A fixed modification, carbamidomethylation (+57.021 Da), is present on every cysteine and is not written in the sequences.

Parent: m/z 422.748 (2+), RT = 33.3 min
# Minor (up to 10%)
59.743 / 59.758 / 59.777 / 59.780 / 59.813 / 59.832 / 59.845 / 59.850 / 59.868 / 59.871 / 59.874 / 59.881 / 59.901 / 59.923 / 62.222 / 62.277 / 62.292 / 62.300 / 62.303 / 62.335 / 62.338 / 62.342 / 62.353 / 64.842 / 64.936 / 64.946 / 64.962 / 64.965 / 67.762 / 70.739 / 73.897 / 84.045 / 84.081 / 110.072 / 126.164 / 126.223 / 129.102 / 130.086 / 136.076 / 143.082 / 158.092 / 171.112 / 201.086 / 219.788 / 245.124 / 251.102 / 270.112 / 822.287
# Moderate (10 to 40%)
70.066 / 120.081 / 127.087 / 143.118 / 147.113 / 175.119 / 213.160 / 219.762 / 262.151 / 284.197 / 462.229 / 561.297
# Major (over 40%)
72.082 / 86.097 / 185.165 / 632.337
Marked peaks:
- immonium V, 72.082
- immonium E-H2O, 84.045
- immonium L/I, 86.097
- VA-CO internal, 143.118
- y1-NH3, 158.092
- VA internal, 171.112
- y1, 175.119
- a2, 185.165
- AE internal, 201.086
- b2, 213.160
- y2-NH3, 245.124
- y2, 262.151
- b3, 284.197
- y4, 462.229
- y5, 561.297
- y6, 632.337
What it could be:
1) LVAVAESR 0.99
Mods: none
Chemical formula: C36H65N11O12
Theoretical neutral mass: 843.4814 Da
Cleavages seen: 5 of 7
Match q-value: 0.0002
Precursor neutral mass: 843.481 Da
Residues whose order the peaks leave open: L1-V2, A5-E6

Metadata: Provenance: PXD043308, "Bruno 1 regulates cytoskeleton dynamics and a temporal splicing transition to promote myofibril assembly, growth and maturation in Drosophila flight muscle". The sample analysed here came from Drosophila melanogaster. Sample conditions: material: flight muscle. The proteins were cleaved with trypsin. Acquired on Q Exactive HF with HCD.